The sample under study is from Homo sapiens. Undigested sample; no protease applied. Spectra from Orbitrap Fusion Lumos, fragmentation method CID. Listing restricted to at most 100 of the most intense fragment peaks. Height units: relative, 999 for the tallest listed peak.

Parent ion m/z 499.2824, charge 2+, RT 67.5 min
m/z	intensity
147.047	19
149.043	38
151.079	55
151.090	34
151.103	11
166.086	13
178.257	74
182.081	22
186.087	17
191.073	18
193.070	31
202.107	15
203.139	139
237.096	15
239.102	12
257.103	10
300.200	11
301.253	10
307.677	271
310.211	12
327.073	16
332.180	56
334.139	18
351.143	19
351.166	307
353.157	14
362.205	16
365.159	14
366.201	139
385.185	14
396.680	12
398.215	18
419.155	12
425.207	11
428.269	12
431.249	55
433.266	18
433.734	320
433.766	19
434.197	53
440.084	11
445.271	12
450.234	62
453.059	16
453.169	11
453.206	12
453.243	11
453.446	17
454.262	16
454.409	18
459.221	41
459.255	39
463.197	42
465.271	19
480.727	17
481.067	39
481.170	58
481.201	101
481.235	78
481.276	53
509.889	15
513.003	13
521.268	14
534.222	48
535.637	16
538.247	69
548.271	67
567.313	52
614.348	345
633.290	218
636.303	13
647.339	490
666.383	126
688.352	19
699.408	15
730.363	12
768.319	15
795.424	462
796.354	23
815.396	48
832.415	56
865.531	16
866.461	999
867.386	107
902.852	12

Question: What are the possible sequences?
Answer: VPLEQVEAL
Chance of being right: 0.99
Other contenders: none in contention

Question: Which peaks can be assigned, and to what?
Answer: y2 (203.139), b3 (310.211), y3 (332.180), y4 (431.249), b5 (567.313), b6 (666.383), y6 (688.352), b7 (795.424), b8 (866.461)
Likely co-fragmented peptide: VYVDAVGQF, 2+, precursor 499.25. Ions: y1 (166.086), y3 (351.166), b3 (362.205), y4 (450.234), y5 (521.268), b5 (548.271), b6 (647.339), b8 (832.415)